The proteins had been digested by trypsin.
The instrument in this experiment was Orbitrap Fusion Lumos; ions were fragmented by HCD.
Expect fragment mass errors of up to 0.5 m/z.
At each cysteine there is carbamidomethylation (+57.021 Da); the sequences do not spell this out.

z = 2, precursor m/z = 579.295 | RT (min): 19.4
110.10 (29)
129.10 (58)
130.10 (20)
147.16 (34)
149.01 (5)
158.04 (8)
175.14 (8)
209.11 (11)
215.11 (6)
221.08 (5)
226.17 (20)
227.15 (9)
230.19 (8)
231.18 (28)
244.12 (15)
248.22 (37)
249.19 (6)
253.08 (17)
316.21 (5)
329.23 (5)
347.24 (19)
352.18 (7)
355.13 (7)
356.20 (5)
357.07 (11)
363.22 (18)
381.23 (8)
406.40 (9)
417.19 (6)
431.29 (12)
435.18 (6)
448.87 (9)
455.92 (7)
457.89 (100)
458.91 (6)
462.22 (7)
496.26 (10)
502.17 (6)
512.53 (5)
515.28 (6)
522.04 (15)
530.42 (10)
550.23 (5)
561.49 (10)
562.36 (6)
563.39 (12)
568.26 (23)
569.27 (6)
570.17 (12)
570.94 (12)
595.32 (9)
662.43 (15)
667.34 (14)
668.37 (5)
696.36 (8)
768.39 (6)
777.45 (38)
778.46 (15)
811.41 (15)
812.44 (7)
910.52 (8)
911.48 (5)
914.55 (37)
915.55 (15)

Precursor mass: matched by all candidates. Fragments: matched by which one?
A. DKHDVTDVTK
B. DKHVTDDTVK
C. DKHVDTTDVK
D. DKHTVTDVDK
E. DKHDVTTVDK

A = DKHDVTDVTK.

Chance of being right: 0.99
Explained peaks: y_8^2+ at 457.89; y_1-H2O at 129.10; y_7 at 777.45; y_2 at 248.22; y_8 at 914.55; y_1 at 147.16; Imm-H at 110.10; y_2-NH3 at 231.18; b_2-H2O at 226.17; y_3 at 347.24; b_3-H2O at 363.22; b_2 at 244.12; y_8 isotope at 915.55; b_7 at 811.41; y_9^2+ at 522.04; y_7 isotope at 778.46; y_6 at 662.43; y_5 at 563.39; b_4 at 496.26; b_7^2+ at 406.40; b_5 at 595.32; y_2-H2O at 230.19; b_3 at 381.23; b_8 at 910.52; b_6 at 696.36; y_4 at 462.22; b_7 isotope at 812.44; y_3-H2O at 329.23; b_8 isotope at 911.48